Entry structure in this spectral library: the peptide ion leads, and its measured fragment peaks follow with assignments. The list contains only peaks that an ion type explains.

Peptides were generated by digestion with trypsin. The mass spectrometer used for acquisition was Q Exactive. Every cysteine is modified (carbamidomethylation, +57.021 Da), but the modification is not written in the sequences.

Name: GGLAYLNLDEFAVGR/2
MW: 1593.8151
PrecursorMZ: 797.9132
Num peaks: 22
120.080 37 imm. F
136.076 85 imm. Y
175.118 31 y1+
185.127 7 int LA
200.139 12 a3+
207.112 12 int AY-CO
228.134 100 b3+
232.140 32 y2+
235.107 12 int AY
249.158 9 int YL-CO
271.175 15 a4+
277.155 8 int YL
299.170 29 b4+
549.310 15 y5+
678.355 51 y6+
793.380 32 y7+
906.472 15 y8+
1003.491 10 y9-NH3+
1020.510 79 y9+
1133.583 90 y10+
1296.648 43 y11+
1367.679 15 y12+
Estimated probability: 99%

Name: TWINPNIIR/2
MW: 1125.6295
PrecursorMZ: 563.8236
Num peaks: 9
159.092 25 imm. W
175.119 30 y1+
260.140 100 a2+
288.134 65 b2+
325.188 11 int INP
595.354 12 y5-NH3+
612.384 68 y5+
726.426 69 y6+
839.508 84 y7+
Estimated probability: 99%

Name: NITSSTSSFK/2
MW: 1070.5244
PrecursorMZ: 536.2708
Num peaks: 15
120.081 4 imm. F
129.102 14 y1-H2O+
130.087 7 y1-NH3+
147.113 14 y1+
200.140 100 a2+
228.135 11 b2+
277.156 5 y2-NH3+
294.182 11 y2+
381.214 8 y3+
468.242 9 y4+
569.292 9 y5+
656.327 6 y6+
743.353 11 y7+
826.391 7 y8-H2O+
844.406 52 y8+
Estimated probability: 99%